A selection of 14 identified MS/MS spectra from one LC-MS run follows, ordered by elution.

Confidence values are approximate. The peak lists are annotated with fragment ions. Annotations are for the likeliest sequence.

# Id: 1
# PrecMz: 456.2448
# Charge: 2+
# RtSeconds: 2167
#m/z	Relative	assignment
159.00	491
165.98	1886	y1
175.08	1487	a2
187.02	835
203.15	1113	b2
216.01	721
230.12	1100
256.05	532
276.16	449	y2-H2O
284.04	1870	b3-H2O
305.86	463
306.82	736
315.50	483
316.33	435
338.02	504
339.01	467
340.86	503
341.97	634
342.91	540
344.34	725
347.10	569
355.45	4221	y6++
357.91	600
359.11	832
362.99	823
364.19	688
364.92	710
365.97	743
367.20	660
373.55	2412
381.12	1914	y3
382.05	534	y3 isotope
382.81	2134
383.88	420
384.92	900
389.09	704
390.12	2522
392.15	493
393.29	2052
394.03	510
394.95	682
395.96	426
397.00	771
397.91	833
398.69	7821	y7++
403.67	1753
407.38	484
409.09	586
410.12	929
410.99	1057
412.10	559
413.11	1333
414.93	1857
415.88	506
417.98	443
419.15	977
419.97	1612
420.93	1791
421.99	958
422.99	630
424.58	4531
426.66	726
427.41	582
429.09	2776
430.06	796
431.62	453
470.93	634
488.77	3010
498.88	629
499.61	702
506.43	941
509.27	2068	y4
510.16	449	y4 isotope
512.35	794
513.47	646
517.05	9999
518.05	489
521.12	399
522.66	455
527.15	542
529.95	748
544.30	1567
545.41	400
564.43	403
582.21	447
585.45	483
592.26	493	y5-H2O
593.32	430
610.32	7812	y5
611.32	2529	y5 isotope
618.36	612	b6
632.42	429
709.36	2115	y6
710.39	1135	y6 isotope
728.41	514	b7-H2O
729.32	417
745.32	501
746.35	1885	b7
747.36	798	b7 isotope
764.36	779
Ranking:
1. DSVTKSKF	almost certain, 99%
Protein match: Adenosylhomocysteinase (pi047, O13639); Residues: 183-190; Taxon: Schizosaccharomyces pombe; Precursor neutral mass: 910.475 Da; Order not shown by the fragments: none

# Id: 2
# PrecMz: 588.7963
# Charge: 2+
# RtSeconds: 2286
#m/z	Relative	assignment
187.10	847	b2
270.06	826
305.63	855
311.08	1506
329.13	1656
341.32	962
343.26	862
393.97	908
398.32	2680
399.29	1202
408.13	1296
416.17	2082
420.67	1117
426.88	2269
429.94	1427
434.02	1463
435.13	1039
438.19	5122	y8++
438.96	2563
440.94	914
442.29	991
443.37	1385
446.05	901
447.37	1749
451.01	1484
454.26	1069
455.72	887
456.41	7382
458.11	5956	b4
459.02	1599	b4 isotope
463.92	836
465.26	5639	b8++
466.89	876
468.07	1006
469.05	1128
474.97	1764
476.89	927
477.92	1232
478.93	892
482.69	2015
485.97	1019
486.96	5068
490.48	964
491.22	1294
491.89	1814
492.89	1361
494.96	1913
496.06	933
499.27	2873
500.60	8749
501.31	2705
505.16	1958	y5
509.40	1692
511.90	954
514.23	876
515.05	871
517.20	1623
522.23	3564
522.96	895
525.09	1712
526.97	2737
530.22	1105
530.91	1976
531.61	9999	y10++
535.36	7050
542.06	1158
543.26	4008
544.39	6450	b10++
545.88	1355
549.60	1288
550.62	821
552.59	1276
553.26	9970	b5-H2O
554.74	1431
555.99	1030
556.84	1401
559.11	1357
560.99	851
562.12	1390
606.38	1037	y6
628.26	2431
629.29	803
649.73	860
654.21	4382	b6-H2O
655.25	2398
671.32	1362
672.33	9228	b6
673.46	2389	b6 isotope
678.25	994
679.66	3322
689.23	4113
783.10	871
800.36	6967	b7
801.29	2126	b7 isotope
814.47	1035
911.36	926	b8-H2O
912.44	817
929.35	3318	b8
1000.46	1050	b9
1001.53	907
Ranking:
1. DADRITKEASA	almost certain, 99%
Protein match: Homocitrate synthase, mitochondrial (lys4, Q9Y823); Residues: 408-418; Taxon: Schizosaccharomyces pombe; Precursor neutral mass: 1175.578 Da; Order not shown by the fragments: none

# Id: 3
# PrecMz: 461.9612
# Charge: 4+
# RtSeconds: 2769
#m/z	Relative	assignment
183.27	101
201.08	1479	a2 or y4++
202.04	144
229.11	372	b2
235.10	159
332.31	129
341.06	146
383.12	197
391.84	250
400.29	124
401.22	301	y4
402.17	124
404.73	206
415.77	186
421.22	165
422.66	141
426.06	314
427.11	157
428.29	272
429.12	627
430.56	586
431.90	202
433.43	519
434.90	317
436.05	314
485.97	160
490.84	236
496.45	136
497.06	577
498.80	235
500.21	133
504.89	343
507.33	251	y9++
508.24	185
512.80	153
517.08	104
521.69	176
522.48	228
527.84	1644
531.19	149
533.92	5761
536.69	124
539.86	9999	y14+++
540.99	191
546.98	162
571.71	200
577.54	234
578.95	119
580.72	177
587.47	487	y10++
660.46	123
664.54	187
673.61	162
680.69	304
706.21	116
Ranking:
1. DLEKGEC(cam)THQFVGHTS	almost certain, 99%
Protein match: Small ribosomal subunit protein RACK1 (cpc2, Q10281); Residues: 91-106; Taxon: Schizosaccharomyces pombe; Precursor neutral mass: 1843.816 Da; Order not shown by the fragments: D1-L2, E3-E6, T8-V12, G13-S16

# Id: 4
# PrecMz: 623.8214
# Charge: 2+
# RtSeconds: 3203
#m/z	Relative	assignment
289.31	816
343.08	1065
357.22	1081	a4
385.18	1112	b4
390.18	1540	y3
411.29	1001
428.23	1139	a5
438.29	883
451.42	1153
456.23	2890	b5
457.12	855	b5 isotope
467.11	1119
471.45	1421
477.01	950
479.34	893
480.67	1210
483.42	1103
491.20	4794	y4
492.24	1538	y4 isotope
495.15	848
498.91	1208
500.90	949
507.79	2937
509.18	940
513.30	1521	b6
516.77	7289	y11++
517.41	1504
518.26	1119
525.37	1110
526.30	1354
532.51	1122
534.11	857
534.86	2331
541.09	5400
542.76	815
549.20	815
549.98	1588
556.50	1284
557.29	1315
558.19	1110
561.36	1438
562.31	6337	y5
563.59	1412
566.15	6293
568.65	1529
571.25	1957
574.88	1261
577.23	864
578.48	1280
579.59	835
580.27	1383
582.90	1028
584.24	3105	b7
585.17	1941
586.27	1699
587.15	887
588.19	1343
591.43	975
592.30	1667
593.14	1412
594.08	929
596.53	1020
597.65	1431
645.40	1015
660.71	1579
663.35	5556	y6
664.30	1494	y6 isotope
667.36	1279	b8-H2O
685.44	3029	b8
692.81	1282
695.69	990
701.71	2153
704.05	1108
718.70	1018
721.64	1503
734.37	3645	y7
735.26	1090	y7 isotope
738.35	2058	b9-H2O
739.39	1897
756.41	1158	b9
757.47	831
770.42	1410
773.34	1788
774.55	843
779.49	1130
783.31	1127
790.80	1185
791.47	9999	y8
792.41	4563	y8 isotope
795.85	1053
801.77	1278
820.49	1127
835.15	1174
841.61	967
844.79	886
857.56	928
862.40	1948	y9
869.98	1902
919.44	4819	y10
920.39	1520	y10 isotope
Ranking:
1. DVIGAGATATTNR	almost certain, 99%
Protein match: Brefeldin A resistance protein (bfr1, P41820); Residues: 1140-1152; Taxon: Schizosaccharomyces pombe; Precursor neutral mass: 1245.628 Da; Order not shown by the fragments: D1-V2, T11-R13

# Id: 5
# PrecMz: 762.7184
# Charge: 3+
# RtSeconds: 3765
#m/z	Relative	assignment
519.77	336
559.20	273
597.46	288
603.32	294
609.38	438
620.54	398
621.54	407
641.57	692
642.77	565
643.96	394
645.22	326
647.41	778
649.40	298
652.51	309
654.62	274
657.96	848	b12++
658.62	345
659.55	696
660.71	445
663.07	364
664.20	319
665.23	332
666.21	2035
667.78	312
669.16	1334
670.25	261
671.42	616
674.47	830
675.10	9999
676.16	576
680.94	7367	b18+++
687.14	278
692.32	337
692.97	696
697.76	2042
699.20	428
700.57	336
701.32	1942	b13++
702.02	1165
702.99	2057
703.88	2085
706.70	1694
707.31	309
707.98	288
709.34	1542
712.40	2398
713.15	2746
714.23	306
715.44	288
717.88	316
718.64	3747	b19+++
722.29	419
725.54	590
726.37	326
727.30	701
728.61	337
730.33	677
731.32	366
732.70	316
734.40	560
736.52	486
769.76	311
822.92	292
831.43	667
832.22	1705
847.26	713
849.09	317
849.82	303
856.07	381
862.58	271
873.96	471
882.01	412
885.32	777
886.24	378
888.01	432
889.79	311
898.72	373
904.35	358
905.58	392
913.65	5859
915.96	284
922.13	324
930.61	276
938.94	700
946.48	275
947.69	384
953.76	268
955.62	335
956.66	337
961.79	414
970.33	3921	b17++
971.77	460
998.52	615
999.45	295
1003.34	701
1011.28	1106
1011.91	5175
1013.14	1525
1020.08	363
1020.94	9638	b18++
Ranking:
1. DKKGPAAIQKNYSPYYNTID	highly likely, 90%
Protein match: Keratin, type I cytoskeletal 9 (KRT9, P35527); Residues: 190-209; Taxon: Homo sapiens; Precursor neutral mass: 2285.133 Da; Order not shown by the fragments: D1-Y12, P14-N17

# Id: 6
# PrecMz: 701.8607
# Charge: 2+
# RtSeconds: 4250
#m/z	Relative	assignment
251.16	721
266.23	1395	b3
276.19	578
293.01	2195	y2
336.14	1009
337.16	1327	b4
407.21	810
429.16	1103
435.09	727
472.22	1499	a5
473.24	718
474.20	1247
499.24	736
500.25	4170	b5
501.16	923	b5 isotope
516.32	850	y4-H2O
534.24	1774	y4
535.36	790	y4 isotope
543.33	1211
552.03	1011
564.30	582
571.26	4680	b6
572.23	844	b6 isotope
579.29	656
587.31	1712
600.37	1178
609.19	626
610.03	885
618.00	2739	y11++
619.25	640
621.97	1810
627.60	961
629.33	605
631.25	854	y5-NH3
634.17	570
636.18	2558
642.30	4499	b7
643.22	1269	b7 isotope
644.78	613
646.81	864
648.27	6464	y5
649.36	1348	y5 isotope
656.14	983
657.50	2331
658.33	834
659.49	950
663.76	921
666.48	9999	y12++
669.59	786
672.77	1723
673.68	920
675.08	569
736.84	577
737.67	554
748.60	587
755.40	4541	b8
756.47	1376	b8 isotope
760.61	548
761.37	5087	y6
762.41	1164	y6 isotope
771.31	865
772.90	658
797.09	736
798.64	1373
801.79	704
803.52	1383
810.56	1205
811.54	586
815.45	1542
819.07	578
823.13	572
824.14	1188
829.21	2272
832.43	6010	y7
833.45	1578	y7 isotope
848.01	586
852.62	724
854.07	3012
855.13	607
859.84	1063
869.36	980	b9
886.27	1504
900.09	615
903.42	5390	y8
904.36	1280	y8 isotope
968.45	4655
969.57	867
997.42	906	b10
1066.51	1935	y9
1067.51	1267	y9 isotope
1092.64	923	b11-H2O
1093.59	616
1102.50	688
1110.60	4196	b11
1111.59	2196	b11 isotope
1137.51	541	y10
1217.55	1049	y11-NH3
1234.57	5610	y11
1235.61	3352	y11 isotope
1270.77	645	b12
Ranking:
1. APPAYAAINKLC(cam)N	almost certain, 99%
Protein match: Non-selective voltage-gated ion channel (por1, Q9P544); Residues: 2-14; Taxon: Schizosaccharomyces pombe; Precursor neutral mass: 1401.707 Da; Order not shown by the fragments: none

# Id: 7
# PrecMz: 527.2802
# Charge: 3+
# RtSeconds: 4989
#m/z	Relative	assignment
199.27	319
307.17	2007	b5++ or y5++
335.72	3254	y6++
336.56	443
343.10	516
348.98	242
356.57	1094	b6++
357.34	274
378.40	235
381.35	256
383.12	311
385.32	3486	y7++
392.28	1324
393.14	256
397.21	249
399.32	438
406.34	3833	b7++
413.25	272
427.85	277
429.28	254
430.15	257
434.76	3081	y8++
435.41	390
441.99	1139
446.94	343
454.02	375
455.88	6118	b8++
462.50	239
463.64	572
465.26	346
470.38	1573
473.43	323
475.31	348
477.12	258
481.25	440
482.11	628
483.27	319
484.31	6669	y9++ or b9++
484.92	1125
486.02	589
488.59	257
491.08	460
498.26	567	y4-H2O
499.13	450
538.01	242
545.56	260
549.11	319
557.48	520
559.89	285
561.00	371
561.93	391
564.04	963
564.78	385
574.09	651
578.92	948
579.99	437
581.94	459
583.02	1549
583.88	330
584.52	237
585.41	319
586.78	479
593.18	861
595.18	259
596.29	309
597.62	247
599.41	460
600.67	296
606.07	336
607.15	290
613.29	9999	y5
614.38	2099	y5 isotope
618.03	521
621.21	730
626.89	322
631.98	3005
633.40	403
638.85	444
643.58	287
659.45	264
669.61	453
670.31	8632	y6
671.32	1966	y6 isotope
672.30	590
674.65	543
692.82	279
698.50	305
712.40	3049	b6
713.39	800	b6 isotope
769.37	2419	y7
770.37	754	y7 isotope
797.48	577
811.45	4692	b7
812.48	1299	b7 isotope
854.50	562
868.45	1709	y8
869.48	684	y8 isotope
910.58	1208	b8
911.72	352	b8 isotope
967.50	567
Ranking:
1. DDRIIVVVGPC(cam)SIH	almost certain, 99%
Protein match: Phospho-2-dehydro-3-deoxyheptonate aldolase, tyrosine-inhibited (aro4, Q9UT09); Residues: 63-76; Taxon: Schizosaccharomyces pombe; Precursor neutral mass: 1578.819 Da; Order not shown by the fragments: D1-V6, P10-H14

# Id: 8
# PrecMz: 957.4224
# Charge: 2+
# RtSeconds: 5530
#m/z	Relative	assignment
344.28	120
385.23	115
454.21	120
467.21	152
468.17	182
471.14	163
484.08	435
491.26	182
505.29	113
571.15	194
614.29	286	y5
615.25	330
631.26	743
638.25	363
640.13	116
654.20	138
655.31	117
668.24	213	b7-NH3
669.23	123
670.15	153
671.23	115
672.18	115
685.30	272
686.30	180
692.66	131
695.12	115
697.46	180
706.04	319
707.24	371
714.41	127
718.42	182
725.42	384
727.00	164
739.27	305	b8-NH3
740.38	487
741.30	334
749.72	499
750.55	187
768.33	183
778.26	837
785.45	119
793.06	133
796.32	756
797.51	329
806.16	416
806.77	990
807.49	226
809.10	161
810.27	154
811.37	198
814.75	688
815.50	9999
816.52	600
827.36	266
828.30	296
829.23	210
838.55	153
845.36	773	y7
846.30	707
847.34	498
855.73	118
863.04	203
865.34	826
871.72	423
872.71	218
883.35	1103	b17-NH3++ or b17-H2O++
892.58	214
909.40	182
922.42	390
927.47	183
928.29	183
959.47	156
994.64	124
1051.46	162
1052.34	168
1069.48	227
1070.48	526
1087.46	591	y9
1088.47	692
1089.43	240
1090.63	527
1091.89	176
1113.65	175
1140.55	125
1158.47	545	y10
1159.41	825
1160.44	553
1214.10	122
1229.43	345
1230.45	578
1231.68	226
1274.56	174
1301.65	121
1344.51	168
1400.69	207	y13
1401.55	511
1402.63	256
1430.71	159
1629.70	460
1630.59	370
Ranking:
1. DGLPMGNAAELC(cam)AEEHSI	almost certain, 99%
Protein match: Acetyl-CoA acetyltransferase (erg10, Q9UQW6); Residues: 155-172; Taxon: Schizosaccharomyces pombe; Precursor neutral mass: 1912.830 Da; Order not shown by the fragments: D1-M5, G6-A8, E10-L11, C12-A13, E14-I18

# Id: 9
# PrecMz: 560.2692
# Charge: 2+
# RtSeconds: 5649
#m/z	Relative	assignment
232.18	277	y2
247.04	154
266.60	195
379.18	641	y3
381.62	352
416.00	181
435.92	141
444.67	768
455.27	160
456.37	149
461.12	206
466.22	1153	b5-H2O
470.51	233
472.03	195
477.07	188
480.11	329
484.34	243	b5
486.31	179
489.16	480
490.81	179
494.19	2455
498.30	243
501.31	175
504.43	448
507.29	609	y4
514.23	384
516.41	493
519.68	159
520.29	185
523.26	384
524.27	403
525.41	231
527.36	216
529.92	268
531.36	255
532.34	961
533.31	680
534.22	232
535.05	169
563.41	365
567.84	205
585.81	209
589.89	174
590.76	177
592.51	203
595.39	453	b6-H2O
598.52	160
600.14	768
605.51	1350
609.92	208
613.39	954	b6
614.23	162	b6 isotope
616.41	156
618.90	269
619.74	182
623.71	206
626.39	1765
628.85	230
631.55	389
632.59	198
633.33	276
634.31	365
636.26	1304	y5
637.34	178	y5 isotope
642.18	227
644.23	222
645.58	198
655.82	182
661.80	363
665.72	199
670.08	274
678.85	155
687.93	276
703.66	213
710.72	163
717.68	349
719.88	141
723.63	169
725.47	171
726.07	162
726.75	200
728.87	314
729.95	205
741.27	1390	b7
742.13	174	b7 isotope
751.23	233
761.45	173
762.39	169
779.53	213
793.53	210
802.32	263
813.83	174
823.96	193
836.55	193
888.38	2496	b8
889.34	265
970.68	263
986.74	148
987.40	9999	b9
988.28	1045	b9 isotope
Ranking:
1. DPASIEQFVN	almost certain, 99%
Protein match: Probable acetylornithine aminotransferase, mitochondrial (arg1, O74548); Residues: 212-221; Taxon: Schizosaccharomyces pombe; Precursor neutral mass: 1118.524 Da; Order not shown by the fragments: D1-I5

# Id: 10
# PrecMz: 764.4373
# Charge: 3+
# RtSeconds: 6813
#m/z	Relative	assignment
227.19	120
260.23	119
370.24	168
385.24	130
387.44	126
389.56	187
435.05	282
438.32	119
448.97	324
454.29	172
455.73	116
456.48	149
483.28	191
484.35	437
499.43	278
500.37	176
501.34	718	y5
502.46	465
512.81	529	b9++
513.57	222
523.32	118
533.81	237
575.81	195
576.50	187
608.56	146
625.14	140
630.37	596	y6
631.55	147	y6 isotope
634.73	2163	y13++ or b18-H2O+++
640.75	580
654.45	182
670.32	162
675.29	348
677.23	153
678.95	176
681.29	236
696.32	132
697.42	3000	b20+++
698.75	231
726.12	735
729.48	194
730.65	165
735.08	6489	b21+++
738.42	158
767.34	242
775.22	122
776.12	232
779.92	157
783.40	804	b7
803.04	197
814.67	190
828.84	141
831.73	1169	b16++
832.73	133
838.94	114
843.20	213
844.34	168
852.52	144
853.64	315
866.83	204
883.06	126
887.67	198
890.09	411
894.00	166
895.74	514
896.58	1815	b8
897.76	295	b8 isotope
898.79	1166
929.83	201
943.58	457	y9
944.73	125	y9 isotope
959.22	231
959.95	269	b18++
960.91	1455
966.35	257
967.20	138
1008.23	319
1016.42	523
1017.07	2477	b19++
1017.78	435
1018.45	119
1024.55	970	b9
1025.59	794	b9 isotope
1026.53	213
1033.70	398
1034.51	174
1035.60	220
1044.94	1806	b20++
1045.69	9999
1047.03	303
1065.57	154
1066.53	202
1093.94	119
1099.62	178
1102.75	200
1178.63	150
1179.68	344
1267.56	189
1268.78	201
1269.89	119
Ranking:
1. DRIVGELLQPGGIEALEKIGIA	almost certain, 99%
Protein match: Squalene epoxidase erg1 (erg1, Q9C1W3); Residues: 42-63; Taxon: Schizosaccharomyces pombe; Precursor neutral mass: 2290.290 Da; Order not shown by the fragments: D1-L7, P10-I13, E14-L16

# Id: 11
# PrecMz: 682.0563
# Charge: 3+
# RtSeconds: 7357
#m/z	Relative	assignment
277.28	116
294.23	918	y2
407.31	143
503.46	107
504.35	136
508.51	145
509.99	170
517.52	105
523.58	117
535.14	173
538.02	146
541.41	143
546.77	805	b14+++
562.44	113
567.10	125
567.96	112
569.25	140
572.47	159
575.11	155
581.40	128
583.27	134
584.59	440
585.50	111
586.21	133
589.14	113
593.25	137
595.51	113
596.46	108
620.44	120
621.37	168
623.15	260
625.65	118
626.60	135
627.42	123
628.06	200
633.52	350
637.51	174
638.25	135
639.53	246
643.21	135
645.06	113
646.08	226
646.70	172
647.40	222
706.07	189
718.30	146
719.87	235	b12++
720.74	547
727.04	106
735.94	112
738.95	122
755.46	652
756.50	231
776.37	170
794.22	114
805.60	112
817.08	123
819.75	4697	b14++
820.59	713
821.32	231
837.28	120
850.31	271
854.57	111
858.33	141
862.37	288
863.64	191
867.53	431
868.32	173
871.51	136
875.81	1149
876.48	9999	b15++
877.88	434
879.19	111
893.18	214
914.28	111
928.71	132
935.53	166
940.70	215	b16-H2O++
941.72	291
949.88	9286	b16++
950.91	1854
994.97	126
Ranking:
1. DIKRIERTIAELAQLFQ	highly likely, 90%
Protein match: Syntaxin-like protein psy1 (psy1, Q9USH7); Residues: 190-206; Taxon: Schizosaccharomyces pombe; Precursor neutral mass: 2043.147 Da; Order not shown by the fragments: D1-L12, A13-Q14

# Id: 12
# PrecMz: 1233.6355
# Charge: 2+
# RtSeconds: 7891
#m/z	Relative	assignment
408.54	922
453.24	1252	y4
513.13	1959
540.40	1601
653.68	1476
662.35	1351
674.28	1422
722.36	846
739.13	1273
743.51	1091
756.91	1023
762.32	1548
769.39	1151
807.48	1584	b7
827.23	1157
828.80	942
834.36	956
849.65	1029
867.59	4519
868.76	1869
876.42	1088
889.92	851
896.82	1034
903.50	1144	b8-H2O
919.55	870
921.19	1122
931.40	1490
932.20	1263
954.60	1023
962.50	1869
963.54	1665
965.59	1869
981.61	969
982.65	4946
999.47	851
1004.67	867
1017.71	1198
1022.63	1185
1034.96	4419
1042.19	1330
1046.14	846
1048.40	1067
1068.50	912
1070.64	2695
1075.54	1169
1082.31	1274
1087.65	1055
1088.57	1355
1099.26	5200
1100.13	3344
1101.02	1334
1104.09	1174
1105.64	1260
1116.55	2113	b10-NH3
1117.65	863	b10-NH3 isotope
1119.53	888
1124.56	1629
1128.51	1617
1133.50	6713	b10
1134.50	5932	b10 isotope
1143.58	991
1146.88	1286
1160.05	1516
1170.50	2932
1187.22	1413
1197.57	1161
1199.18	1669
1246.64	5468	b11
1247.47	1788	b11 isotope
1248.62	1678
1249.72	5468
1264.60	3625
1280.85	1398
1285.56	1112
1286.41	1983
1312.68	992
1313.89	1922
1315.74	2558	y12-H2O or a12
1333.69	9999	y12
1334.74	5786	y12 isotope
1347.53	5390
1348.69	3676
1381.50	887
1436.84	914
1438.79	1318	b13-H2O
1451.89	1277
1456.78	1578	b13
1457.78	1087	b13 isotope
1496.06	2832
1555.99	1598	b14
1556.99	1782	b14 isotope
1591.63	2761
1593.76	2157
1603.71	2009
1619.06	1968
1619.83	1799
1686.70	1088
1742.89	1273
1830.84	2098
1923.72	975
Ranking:
1. DSLKEAYNLVLPIVETVEVDGY	highly likely, 90%
Protein match: Meiotically up-regulated gene 64 protein (mug64, Q10253); Residues: 55-76; Taxon: Schizosaccharomyces pombe; Precursor neutral mass: 2465.256 Da; Order not shown by the fragments: D1-Y7, N8-V10, P12-I13, E15-E18, V19-Y22

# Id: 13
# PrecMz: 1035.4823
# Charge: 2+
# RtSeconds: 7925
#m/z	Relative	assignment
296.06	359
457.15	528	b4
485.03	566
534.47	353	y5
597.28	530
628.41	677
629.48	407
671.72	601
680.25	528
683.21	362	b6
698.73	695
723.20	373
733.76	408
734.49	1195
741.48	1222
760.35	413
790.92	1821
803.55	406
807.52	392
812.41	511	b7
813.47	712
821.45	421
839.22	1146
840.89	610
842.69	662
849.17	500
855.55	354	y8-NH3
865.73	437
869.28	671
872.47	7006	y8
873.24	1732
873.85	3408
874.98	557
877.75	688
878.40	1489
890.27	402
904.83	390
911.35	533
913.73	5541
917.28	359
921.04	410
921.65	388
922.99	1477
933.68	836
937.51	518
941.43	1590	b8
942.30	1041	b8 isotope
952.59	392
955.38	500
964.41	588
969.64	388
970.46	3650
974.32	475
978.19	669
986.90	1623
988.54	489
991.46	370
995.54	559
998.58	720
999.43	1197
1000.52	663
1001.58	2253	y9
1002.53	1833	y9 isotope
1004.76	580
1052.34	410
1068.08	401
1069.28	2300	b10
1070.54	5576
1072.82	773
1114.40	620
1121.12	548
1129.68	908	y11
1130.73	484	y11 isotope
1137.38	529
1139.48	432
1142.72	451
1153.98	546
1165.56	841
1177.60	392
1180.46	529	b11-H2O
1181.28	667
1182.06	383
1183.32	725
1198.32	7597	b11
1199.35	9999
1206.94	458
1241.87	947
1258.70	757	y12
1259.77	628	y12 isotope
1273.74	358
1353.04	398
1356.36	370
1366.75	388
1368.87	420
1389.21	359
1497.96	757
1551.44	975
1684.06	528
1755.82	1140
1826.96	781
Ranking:
1. DEDPPEEEGAEPQLFAALI	almost certain, 99%
Protein match: 1,3-beta-glucan synthase component bgs4 (bgs4, O74475); Residues: 1097-1115; Taxon: Schizosaccharomyces pombe; Precursor neutral mass: 2068.950 Da; Order not shown by the fragments: D1-P4, P5-E6, G9-A10, P12-L14, F15-I19

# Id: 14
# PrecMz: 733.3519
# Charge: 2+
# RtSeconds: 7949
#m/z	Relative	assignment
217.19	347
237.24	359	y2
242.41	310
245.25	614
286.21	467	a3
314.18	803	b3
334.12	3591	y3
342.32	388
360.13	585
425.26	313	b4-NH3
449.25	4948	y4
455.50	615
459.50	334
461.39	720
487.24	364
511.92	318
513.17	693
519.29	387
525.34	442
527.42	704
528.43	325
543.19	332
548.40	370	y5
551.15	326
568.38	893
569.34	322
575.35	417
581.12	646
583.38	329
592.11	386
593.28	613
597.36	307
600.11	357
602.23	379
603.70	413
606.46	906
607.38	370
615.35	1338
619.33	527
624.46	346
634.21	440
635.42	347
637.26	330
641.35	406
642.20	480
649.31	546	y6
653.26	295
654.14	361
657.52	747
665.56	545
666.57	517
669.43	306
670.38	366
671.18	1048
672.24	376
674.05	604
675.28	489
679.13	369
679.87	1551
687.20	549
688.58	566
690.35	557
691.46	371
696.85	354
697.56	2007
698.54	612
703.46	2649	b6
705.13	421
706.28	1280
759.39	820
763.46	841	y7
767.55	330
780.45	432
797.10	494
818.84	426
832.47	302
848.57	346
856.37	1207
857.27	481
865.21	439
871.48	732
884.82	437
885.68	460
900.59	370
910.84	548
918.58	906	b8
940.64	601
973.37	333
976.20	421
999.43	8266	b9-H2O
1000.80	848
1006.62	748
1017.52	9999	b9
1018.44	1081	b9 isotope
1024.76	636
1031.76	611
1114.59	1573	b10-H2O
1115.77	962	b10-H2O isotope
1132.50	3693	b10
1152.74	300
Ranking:
1. (ac)-SAIQNFNTVDPFA	almost certain, 99%
Protein match: Protein translation factor sui1 (sui1, P79060); Residues: 2-14; Taxon: Schizosaccharomyces pombe; Precursor neutral mass: 1464.689 Da; Order not shown by the fragments: S1-I3, Q4-F6, F12-A13

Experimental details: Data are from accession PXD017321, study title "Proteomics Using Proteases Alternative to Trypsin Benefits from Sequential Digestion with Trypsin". The material is from Schizosaccharomyces pombe OY26. Cells lysed in RIPA with protease inhibitors, short in-gel run on 4-12% Bis-Tris gel, reduction/alkylation, in-gel digestion (AspN or GluC, 16 h), C18 StageTip desalting; nanoLC C18 110 min gradient, Orbitrap Elite, top-20 CID in ion trap. Sample conditions: strain: oy26; material: whole cell lysate; extract: in-gel digest with AspN. The peptides come from proteins digested with Asp-N. Spectra were acquired by CID fragmentation; the instrument was LTQ Orbitrap Elite. Fragment m/z values are accurate only to about 0.5.